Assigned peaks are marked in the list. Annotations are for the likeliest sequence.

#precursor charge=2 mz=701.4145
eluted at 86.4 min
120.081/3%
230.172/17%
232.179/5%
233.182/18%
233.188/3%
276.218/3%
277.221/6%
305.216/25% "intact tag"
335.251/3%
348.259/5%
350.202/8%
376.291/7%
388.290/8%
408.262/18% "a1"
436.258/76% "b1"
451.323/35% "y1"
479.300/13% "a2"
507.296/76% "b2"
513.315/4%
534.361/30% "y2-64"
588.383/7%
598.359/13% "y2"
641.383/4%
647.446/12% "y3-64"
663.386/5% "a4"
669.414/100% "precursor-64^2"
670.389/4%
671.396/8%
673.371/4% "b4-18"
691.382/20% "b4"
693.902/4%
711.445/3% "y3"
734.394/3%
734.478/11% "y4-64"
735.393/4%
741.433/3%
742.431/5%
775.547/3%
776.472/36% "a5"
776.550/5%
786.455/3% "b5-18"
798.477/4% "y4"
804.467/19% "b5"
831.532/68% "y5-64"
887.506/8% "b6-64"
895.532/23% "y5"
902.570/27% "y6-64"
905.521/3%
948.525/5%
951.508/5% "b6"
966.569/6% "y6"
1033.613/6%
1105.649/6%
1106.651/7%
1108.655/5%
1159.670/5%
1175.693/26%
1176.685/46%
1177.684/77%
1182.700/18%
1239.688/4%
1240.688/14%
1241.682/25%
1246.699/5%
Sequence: (+304.21)-MAPSIM(+15.99)K(+304.21)
ID confidence: very high, 99%
Lower-ranked matches: none
Chemical formula: C49[13C]14H110N10[15N]4O16S2
Precursor mass error: +9.1 ppm
Taxon: Mus musculus

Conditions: This sample is of Mus musculus origin. Conditions of this sample: run type: fraction series; material: hippocampus; fraction: 14. Digested with trypsin. Acquisition: HCD on Orbitrap Exploris 480.